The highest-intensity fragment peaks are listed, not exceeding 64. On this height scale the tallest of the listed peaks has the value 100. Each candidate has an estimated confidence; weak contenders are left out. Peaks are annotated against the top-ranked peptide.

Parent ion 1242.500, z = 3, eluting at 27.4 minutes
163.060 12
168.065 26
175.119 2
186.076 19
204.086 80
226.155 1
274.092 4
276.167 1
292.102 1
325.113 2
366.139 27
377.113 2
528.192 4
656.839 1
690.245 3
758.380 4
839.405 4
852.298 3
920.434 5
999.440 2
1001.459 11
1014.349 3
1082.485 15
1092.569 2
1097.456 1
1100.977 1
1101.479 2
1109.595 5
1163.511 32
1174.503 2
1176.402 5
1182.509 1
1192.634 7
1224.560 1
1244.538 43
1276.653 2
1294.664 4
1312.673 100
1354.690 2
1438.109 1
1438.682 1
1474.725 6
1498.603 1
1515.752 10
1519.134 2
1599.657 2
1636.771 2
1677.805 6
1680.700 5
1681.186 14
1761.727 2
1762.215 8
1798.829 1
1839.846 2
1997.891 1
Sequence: unassigned

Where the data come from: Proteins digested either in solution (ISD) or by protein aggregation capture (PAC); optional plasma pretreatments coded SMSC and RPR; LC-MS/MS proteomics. Digestion of the proteins employed trypsin. Note that fragmentation was by HCD.